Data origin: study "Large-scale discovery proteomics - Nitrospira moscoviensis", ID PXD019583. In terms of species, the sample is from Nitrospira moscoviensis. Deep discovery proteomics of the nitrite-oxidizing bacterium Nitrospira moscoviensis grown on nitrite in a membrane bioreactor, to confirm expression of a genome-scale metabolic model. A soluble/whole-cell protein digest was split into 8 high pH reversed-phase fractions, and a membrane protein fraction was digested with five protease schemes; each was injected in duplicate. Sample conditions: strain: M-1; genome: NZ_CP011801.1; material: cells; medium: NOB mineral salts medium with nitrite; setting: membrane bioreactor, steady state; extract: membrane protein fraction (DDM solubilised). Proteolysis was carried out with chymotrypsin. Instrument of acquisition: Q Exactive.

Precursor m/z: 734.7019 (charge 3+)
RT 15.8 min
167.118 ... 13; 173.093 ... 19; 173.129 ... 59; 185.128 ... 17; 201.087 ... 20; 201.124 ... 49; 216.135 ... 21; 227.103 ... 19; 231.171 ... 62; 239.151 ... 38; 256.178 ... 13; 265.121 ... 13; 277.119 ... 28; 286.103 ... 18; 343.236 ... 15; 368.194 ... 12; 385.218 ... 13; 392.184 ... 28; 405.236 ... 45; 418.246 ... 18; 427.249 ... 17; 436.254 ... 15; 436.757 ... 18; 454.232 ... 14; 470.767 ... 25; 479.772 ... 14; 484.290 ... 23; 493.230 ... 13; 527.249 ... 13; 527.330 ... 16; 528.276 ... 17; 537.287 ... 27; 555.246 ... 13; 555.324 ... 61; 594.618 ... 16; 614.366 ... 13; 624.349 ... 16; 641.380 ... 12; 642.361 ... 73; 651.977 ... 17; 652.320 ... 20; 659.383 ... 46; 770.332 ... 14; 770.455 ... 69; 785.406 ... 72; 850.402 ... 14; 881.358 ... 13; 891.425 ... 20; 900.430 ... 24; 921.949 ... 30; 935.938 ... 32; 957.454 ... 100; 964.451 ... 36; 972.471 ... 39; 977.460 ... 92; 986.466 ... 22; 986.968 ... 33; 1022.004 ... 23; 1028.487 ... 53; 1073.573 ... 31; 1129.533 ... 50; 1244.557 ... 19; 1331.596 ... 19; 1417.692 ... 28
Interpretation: unassigned
Neutral mass: 2201.084 Da